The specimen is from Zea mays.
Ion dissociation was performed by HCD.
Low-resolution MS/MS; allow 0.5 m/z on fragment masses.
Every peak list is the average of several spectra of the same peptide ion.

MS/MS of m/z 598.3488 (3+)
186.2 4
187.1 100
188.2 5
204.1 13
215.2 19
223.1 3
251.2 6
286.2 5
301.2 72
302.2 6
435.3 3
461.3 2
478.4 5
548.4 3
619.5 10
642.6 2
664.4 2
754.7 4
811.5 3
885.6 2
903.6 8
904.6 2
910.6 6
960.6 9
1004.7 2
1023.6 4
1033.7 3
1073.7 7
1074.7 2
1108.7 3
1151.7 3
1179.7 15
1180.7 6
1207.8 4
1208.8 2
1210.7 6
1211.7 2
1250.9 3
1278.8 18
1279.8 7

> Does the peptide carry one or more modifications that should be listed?
Modifications to report: none.

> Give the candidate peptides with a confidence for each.
TLAAILHLGNIEFVPGK
Certainty: very strong, 99%

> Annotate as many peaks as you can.
a2 = 187.1, y3 = 301.2, b2 = 215.2, y2 = 204.1, y9 = 960.6, y8 = 903.6, y10 = 1073.7, y11 = 1210.7, b3 = 286.2, y2-H2O = 186.2, y14 2+ = 754.7, y11 iso1 = 1211.7, y10 iso1 = 1074.7, b10 = 1004.7, y8-H2O = 885.6, y8 iso1 = 904.6

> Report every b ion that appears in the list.
b2, b3 and b10.